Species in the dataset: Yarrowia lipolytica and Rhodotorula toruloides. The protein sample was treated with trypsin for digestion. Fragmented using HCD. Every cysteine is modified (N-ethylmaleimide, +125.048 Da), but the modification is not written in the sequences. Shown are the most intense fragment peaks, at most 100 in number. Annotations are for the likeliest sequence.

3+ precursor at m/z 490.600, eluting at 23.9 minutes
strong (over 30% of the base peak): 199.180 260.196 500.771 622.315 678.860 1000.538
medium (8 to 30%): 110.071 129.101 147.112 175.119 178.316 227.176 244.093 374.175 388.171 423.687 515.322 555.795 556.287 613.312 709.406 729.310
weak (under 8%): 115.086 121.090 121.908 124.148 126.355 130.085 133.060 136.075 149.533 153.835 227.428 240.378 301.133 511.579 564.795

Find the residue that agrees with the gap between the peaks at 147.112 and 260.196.
With a residue mass of 113.084, leucine or isoleucine (L/I) matches the gap of 113.084.

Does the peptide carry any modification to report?
Negative.

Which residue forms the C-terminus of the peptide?
Lysine (K).

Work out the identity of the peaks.
ion	m/z
y12^2	622.32
y10^2	500.77
a2	199.18
y13^2	678.86
y2	260.20
y10	1000.54
y11-17^2	556.29
y11-18^2	555.80
y5	515.32
y1-18	129.10
y7	709.41
y1	147.11
b2	227.18
y12-18^2	613.31
internal DQ	244.09
imm. H	110.07
y11^2	564.80
y1-17	130.09

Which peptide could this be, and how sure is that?
  LIDQPGHGHPASLK (0.99)

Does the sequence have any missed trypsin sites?
Zero.

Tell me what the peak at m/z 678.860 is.
mz=678.860; ion=y13^2; description=the last 13 residues (IDQPGHGHPASLK), charge 2+

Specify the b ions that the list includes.
b2.

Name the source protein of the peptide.
RHTO0S07e07580g1_1 (RHTO0S_07e07580g, A0A061AZK2, Rhodotorula toruloides), residues 697 to 710 (shared; other genes: 1).